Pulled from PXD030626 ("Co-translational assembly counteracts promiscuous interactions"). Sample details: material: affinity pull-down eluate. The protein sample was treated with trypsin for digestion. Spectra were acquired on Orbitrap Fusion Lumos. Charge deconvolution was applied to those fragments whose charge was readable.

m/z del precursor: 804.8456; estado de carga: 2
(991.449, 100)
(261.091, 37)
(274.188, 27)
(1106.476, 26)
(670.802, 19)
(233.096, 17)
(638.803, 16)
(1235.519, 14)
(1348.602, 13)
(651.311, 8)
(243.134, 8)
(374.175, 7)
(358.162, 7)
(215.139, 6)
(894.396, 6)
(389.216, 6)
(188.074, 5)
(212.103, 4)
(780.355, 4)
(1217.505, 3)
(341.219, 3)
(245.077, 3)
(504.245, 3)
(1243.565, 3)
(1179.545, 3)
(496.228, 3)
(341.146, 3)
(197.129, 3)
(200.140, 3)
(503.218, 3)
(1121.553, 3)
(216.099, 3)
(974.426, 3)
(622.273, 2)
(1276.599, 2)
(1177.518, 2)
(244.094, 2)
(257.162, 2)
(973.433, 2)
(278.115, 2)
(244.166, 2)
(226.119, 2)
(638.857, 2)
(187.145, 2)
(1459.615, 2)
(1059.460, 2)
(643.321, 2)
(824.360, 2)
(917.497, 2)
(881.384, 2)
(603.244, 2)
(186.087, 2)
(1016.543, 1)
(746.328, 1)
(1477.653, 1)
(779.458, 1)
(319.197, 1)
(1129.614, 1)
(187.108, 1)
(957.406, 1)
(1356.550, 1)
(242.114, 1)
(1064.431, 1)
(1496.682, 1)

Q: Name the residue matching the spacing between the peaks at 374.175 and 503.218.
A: Taking the difference yields 129.043, in agreement with glutamate (E), residue mass 129.043.

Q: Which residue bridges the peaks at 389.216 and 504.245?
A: Observed difference: 115.029. Matching residue: aspartate (D). Residue mass: 115.027.

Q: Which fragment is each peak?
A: 274.188 (y2 +VR), 389.216 (y3 +D), 504.245 (y4 +D), 651.311 (y5 +F), 780.355 (y6 +E), 894.396 (y7 +N), 991.449 (y8 +P), 496.228 (y8 2+), 1106.476 (y9 +D), 1235.519 (y10 +E), 1348.602 (y11 +L), 1477.653 (y12 +E), 261.091 (b2 +ME), 374.175 (b3 +L), 503.218 (b4 +E), 257.162 (y2-NH3), 973.433 (y8-H2O), 974.426 (y8-NH3), 1217.505 (y10-H2O), 233.096 (a2), 212.103 (internal PN), 215.139 (internal EL-CO), 216.099 (internal NE-CO), 243.134 (internal EL), 244.094 (internal NE), 245.077 (internal ED), 341.146 (internal PNE), 358.162 (internal LED), 603.244 (internal PNEFD)

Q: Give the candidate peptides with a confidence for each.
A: MELEDPNEFDDVR 99%

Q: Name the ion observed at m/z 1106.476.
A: m/z 1106.476 is due to y9, that is, the last 9 residues (DPNEFDDVR), charge 1+.

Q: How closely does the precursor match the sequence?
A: The m/z should be 804.8460 in theory, so the error is -0.4 ppm.

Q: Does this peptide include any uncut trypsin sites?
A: None were missed.

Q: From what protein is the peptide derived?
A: Metal homeostatis protein BSD2 (BSD2, P38356), residues 243 to 255.